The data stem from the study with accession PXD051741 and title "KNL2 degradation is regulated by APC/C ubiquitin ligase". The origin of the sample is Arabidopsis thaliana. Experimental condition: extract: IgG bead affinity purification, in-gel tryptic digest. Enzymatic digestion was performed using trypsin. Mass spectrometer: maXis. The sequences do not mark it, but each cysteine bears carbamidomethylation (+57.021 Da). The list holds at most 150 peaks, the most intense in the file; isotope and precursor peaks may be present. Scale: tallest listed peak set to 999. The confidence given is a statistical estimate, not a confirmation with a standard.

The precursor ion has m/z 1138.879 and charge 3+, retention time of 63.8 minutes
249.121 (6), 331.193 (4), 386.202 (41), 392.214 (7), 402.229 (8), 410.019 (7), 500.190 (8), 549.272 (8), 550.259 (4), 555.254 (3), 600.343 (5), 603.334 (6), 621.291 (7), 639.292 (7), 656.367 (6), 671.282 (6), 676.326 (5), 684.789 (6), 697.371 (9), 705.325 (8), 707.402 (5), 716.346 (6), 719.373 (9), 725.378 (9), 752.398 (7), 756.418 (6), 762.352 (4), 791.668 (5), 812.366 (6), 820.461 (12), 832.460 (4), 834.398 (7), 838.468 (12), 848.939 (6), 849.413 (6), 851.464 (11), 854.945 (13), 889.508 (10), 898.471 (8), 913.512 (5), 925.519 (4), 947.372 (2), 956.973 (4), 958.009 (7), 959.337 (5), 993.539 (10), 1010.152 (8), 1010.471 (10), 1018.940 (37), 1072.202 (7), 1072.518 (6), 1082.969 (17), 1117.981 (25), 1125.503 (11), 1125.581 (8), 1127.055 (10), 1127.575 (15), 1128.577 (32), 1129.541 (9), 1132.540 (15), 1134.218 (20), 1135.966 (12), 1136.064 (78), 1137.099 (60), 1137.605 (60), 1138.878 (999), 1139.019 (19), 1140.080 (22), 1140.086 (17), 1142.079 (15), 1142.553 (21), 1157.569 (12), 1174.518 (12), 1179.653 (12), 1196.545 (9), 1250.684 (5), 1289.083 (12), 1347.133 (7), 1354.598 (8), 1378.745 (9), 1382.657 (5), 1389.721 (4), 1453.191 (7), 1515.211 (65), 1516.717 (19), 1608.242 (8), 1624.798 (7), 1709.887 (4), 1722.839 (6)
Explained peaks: precursor^3 at 1138.88 | y(27)^2 at 1515.21 | b(4) at 386.20 | y(18)^2 at 1018.94 | y(19)^2 at 1082.97 | y(23)^2 at 1289.08 | b(8)-H2O at 820.46 | b(11) at 1179.65 | b(8) at 838.47 | b(13) at 1378.75 | b(7) at 725.38 | b(12) at 1250.68 | y(3) at 331.19
Match: SLGQPELLDLLAQPTNEDITM[Oxidation]EDADDSRPSK
How sure: 0.60
Not ruled out: another sequence or form (0.40)